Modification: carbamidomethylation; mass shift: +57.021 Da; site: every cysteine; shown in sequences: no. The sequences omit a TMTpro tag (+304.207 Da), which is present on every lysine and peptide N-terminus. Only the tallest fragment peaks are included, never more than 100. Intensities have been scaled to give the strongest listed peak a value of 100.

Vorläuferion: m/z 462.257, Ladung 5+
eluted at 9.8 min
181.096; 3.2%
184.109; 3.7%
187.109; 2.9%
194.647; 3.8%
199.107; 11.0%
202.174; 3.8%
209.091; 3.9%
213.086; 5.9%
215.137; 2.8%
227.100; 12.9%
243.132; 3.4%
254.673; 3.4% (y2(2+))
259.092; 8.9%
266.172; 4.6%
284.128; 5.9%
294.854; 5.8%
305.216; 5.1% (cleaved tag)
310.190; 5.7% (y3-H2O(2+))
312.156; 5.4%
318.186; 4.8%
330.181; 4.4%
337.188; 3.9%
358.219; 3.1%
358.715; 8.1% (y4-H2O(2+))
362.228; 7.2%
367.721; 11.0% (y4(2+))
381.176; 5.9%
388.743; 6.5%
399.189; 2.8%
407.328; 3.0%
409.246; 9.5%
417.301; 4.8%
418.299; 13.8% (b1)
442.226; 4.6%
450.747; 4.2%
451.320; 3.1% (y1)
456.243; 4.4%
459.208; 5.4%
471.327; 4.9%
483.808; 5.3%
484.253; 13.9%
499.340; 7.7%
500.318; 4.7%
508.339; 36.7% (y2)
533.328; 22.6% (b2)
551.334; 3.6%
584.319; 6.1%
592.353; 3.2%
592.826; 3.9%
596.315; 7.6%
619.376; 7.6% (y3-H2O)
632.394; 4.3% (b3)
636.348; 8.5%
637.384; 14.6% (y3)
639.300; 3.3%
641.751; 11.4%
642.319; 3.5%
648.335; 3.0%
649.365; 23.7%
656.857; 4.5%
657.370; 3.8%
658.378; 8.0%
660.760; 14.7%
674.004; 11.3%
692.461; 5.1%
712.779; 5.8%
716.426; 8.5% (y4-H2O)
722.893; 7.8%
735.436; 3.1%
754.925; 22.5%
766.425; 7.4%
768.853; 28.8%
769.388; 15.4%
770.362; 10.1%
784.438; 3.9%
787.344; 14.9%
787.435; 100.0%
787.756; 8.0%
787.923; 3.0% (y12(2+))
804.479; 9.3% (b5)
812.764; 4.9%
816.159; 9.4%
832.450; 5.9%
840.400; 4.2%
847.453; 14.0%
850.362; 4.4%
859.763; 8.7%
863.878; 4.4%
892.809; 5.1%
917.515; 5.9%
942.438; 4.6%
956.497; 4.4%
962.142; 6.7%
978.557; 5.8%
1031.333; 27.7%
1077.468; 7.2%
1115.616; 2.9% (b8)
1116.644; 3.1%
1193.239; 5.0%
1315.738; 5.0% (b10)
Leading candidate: IDVTAPDVSIEEPEGK (99%)
Chemical formula: C89[13C]14H169N19[15N]4O35
Share of listed intensity explained: 19%
Backbone bonds with an ion: 11 of 15
Source protein: Neuroblast differentiation-associated protein AHNAK (AHNAK, Q09666)
Residues: 785-800
Taxon: Homo sapiens
Neutral mass: 2306.249 Da
Order taken from the database: P6-V8, S9-I10

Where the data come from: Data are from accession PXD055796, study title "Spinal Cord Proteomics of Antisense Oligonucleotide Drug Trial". The sample was taken from Homo sapiens. Sample details: run type: fraction series; material: spinal cord tissue; extract: high-pH reversed-phase peptide fraction; fraction: 58. Enzyme used for proteolysis: trypsin. Acquired on Orbitrap Astral with HCD.